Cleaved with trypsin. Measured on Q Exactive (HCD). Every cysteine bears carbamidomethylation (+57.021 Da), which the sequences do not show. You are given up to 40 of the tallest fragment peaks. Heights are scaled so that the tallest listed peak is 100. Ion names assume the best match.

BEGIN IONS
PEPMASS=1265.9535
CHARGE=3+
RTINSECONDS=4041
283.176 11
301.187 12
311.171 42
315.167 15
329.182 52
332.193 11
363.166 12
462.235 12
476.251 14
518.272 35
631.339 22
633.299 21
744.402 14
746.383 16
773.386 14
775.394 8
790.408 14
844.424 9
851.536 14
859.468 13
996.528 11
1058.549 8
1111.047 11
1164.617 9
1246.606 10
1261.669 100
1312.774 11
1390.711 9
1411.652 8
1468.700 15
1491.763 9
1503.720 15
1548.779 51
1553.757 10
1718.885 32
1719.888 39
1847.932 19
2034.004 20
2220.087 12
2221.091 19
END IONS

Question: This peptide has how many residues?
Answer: Peptide length = 34 residues.

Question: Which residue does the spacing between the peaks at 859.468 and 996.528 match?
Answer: A difference of 137.060 is observed; it matches histidine (H), residue mass 137.059.

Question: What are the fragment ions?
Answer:
332.19 → y3 +QGK
518.27 → y4 +W
633.30 → y5 +D
746.38 → y6 +I
859.47 → y7 +L
996.53 → y8 +H
1164.62 → y10 +PA
1261.67 → y11 +P
631.34 → y11(2+)
1390.71 → y12 +E
1491.76 → y13 +T
1548.78 → y14 +G
1718.89 → y16 +GI
1847.93 → y17 +E
2034.00 → y18 +W
2220.09 → y19 +W
1411.65 → y25(2+)
1503.72 → y27(2+) +AL
329.18 → b3 +NTI
476.25 → b4 +F
790.41 → b7 +TNV
315.17 → y3-NH3
311.17 → b3-H2O
773.39 → b7-NH3
844.42 → b8-NH3
1058.55 → b10-NH3
301.19 → a3
363.17 → internal-FTN
462.24 → internal-FTNV
1719.89 → y16 13C
2221.09 → y19 13C

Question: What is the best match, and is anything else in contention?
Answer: NTIFTNVALTDDGDVWWEGIGTEPPAHLIDWQGK
Conf.: 99%

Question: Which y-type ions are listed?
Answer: y3, y4, y5, y6, y7, y8, y10, y11, y12, y13, y14, y16, y17, y18, y19, y25 and y27.